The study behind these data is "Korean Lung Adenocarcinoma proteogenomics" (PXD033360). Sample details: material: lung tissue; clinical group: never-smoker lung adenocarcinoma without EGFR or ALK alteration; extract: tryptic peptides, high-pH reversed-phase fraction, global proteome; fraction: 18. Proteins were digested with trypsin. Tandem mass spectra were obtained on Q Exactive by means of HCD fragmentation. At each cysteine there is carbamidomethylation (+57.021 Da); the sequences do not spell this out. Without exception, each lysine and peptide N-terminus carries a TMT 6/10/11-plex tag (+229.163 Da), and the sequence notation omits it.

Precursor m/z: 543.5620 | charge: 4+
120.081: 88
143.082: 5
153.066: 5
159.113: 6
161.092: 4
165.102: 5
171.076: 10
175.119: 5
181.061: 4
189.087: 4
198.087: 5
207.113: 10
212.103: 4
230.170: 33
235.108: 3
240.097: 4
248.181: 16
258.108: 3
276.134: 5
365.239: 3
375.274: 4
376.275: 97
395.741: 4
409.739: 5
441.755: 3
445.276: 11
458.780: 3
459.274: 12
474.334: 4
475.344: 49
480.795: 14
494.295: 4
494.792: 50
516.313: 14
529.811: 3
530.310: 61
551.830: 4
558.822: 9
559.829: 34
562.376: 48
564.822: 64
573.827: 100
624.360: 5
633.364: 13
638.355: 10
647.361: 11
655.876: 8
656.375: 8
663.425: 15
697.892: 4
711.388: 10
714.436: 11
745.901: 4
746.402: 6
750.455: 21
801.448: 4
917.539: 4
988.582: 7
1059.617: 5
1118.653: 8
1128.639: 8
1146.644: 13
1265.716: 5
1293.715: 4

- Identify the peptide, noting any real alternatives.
  #1 SRPFTVAASFQSTSVK	99%

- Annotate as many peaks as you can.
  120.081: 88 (immonium F)
143.082: 5 (int AA)
153.066: 5 (unknown)
159.113: 6 (unknown)
161.092: 4 (int ST-28)
165.102: 5 (unknown)
171.076: 10 (int ST-18)
175.119: 5 (unknown)
181.061: 4 (unknown)
189.087: 4 (int ST)
198.087: 5 (unknown)
207.113: 10 (int SF-28)
212.103: 4 (unknown)
230.170: 33 (cleaved tag)
235.108: 3 (int SF)
240.097: 4 (unknown)
248.181: 16 (unknown)
258.108: 3 (unknown)
276.134: 5 (int FQ)
365.239: 3 (unknown)
375.274: 4 (unknown)
376.275: 97 (y1)
395.741: 4 (unknown)
409.739: 5 (b5^2)
441.755: 3 (unknown)
445.276: 11 (unknown)
458.780: 3 (unknown)
459.274: 12 (b6^2)
474.334: 4 (unknown)
475.344: 49 (y2)
480.795: 14 (unknown)
494.295: 4 (unknown)
494.792: 50 (b7^2)
516.313: 14 (unknown)
529.811: 3 (unknown)
530.310: 61 (b8^2)
551.830: 4 (unknown)
558.822: 9 (unknown)
559.829: 34 (unknown)
562.376: 48 (y3)
564.822: 64 (b9-18^2)
573.827: 100 (b9^2)
624.360: 5 (unknown)
633.364: 13 (unknown)
638.355: 10 (b10-18^2)
647.361: 11 (b10^2)
655.876: 8 (unknown)
656.375: 8 (unknown)
663.425: 15 (y4)
697.892: 4 (unknown)
711.388: 10 (b11^2)
714.436: 11 (unknown)
745.901: 4 (b12-18^2)
746.402: 6 (b12-18^2+i)
750.455: 21 (y5)
801.448: 4 (y13^2)
917.539: 4 (b6)
988.582: 7 (b7)
1059.617: 5 (b8)
1118.653: 8 (a9)
1128.639: 8 (b9-18)
1146.644: 13 (b9)
1265.716: 5 (a10)
1293.715: 4 (b10)

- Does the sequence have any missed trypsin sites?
  No.

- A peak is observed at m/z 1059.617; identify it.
  Ion: b8. m/z: 1059.617. Corresponds to the first 8 residues (SRPFTVAA), charge 1+.

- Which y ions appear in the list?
  y1, y2, y3, y4, y5 and y13.